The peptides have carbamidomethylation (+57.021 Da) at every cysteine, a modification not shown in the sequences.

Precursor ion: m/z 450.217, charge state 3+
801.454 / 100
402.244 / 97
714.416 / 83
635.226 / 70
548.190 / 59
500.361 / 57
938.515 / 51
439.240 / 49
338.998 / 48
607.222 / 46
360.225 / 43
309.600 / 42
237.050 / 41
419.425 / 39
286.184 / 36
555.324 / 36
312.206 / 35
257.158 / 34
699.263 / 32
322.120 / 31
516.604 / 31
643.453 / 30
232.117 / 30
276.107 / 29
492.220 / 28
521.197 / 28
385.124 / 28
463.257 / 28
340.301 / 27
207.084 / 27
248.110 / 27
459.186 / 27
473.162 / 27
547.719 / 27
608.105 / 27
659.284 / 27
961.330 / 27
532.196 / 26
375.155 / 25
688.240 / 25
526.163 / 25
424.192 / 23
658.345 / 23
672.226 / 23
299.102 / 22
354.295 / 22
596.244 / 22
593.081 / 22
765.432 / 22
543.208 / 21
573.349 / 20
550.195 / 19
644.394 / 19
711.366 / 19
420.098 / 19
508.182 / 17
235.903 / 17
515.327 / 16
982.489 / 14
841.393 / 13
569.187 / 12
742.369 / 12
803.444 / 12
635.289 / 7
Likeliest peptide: YSCHSAAGLGAVR
Chance of being right: 0.90
Modifications: only the fixed ones | Bonds covered: 5 of 12 | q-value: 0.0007 | Order taken from the database: Y1-C3, A6-G8, G10-R13
Ion assignments: 801.454 -> y9, 402.244 -> y4, 714.416 -> y8, 635.226 -> b5, 548.190 -> b4, 938.515 -> y10, 607.222 -> a5, 555.324 -> y6-NH3, 257.158 -> y2-NH3, 688.240 -> b6-H2O, 515.327 -> y5

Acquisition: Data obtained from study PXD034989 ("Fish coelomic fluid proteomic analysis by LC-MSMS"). Digestion of the proteins employed trypsin. Data acquired on timsTOF Pro.